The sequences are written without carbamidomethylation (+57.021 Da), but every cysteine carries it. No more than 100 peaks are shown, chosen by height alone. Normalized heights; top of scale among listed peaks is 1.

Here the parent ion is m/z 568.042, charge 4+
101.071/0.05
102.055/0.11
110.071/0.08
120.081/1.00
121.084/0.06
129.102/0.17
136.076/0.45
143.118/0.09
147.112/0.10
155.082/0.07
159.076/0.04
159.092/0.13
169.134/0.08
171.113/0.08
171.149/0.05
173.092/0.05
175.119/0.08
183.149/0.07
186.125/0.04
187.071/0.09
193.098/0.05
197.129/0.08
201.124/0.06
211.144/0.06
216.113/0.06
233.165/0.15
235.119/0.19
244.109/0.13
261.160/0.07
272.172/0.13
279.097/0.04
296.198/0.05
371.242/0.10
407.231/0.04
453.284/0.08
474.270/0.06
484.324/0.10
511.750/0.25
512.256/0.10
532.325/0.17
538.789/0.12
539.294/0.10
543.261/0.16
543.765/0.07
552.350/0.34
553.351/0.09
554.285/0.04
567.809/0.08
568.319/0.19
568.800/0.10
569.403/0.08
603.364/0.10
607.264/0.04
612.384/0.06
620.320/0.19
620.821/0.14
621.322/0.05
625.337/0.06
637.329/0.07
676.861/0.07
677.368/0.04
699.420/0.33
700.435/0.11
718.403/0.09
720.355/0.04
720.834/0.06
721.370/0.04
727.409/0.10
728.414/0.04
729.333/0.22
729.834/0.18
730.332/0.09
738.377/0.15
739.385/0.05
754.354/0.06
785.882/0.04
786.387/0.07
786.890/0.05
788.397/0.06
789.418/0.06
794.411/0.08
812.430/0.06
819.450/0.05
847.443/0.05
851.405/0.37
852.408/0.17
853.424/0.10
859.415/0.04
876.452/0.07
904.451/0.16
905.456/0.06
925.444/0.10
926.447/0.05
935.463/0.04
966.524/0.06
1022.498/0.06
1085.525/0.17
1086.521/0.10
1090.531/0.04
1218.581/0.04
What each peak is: 101.07 a2+, 102.06 immonium E, 110.07 immonium H, 120.08 b3-H2O++, 129.10 y1-H2O+, 147.11 y1+, 159.09 immonium W, 296.20 PVV internal, 453.28 b5+, 543.26 y9++, 543.77 y9++ iso1, 552.35 b6+, 553.35 b6+ iso1, 699.42 b7+, 720.83 y12-NH3++, 729.33 y12++, 729.83 y12++ iso1, 730.33 y12++ iso2, 754.35 y6+, 785.88 y13++, 786.39 y13++ iso1, 786.89 y13++ iso2, 851.41 y7+, 852.41 y7+ iso1, 859.42 y14++, 1085.53 y9+, 1086.52 y9+ iso1
Best match: AGKPVVFLGWEPHPMNTNFK (99%)
Modifications: none
Share of listed intensity explained: 41%
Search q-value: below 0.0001
Measured neutral mass: 2268.139 Da

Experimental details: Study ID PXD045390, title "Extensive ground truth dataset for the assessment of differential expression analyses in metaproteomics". Protease: trypsin. The spectra come from Orbitrap Exploris 480, and fragmentation was by HCD.